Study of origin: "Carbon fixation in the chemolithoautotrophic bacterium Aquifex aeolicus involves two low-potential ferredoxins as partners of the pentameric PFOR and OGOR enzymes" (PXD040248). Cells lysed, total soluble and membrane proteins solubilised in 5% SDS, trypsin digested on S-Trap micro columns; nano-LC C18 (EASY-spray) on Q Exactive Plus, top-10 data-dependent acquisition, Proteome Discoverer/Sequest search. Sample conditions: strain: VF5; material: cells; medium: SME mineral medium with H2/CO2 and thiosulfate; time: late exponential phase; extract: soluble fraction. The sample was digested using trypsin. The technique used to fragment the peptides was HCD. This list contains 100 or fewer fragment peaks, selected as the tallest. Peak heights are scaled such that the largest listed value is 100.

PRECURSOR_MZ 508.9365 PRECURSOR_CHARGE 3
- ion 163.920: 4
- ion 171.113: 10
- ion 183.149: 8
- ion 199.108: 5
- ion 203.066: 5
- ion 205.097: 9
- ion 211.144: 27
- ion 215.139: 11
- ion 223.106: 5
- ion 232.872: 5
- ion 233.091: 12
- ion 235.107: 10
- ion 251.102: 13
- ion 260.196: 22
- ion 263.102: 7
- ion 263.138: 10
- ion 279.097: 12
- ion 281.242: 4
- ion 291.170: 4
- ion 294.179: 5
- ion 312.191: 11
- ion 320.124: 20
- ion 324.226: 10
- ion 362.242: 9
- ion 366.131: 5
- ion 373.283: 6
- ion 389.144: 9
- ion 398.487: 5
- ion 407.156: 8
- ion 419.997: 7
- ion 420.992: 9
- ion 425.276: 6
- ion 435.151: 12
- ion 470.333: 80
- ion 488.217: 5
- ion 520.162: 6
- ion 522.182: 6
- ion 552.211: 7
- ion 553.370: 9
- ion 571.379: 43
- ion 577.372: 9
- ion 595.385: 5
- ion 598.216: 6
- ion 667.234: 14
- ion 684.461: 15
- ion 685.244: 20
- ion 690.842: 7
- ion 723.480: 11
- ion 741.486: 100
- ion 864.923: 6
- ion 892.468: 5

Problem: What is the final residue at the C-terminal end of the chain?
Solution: K, that is, lysine.

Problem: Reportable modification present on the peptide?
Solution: No, none.

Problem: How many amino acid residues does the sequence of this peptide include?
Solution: Its length is 14 residues.

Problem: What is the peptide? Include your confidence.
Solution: YDFGDSVGLTPLIK (confidence 99%)

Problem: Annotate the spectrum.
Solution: {"y7": 741.486, "y4": 470.333, "y5": 571.379, "int PL": 211.144, "y2": 260.196, "b6": 685.244, "int DFG": 320.124, "y6": 684.461, "b6-H2O": 667.234, "a2": 251.102, "b2": 279.097, "int DFGD": 435.151, "int LT": 215.139, "int LTP": 312.191, "y7-H2O": 723.480, "int PLI": 324.226, "int DF-CO": 235.107, "int GL": 171.113, "y7-H2O^2+": 362.242, "y5-H2O": 553.370, "int FG": 205.097, "int PL-CO": 183.149, "int FGDS": 407.156, "int DF": 263.102, "b5": 598.216, "int LTPL": 425.276, "y3": 373.283, "int DS": 203.066, "int LTP-H2O": 294.179, "int TP": 199.108}

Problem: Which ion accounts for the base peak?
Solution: m/z 741.486 is identified as y7, representing the last 7 residues (GLTPLIK), charge 1+.

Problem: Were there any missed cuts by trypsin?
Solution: Count: 0.

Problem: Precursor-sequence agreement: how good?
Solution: Theoretical m/z 508.9363; mass error +0.3 ppm.

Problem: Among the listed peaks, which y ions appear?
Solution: y2, y3, y4, y5, y6 and y7.